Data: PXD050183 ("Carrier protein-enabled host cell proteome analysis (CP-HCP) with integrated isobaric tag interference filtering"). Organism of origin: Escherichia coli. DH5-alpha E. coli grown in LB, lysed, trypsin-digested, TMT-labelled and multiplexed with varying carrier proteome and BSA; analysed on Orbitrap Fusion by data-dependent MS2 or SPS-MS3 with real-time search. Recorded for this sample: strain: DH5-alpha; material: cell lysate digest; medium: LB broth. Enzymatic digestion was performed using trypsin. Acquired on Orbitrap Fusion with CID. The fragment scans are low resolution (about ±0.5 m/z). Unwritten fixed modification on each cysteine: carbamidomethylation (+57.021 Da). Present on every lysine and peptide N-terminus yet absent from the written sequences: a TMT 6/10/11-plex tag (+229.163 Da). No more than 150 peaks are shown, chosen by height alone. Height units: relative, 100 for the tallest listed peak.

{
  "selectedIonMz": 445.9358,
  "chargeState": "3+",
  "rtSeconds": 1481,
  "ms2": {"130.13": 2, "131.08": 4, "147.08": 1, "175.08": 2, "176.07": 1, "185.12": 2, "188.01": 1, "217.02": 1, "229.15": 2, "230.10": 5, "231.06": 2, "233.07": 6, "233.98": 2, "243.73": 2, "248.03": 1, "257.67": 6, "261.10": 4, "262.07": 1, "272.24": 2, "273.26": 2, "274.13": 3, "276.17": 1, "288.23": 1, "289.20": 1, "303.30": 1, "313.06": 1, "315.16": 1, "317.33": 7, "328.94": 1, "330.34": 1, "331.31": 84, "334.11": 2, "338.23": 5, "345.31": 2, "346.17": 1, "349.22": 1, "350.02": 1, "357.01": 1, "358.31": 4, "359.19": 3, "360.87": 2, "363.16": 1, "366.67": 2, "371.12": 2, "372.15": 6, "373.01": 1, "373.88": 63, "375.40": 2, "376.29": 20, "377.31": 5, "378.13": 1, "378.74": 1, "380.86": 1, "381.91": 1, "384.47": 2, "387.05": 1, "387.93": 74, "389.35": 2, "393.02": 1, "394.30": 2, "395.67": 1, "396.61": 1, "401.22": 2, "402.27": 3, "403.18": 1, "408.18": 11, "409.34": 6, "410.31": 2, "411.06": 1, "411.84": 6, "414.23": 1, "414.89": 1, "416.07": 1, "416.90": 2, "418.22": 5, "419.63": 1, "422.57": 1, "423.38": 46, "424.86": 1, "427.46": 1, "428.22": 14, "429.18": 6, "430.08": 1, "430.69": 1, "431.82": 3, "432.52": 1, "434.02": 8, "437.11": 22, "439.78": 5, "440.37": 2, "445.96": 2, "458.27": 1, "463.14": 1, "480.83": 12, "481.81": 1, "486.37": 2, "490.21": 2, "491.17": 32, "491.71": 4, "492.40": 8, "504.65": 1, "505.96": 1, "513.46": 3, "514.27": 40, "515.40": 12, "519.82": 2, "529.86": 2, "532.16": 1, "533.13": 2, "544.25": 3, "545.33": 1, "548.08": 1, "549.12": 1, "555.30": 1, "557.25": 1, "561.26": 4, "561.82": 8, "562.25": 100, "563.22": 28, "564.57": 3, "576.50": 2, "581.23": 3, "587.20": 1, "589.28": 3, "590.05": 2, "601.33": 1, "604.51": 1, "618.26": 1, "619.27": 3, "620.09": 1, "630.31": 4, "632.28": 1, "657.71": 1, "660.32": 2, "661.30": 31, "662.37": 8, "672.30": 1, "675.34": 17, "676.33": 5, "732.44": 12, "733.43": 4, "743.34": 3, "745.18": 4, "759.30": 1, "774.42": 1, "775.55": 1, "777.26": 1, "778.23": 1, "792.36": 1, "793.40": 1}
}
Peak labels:
y1 +K 376.29
y2 +D 491.17
y3 +A 562.25
y4 +I 675.34
y4²⁺ 338.23
y5²⁺ +F 411.84
b2 +FH 514.27
b3 +F 661.30
b3²⁺ 331.31
b4²⁺ +I 387.93
b5²⁺ +A 423.38
b6²⁺ +D 480.83
y3-H2O 544.25
b2 isotope 515.40
y3-H2O isotope 545.33
y3 isotope 563.22
b3 isotope 662.37
y4 isotope 676.33
ID: FHFIADK
Certainty: 99%
Formula: C59[13C]8H100N12[15N]2O14
Calculated monoisotopic mass: 1334.7753 Da
Mass error: +7.7 ppm
Cleavages seen: 5 of 6
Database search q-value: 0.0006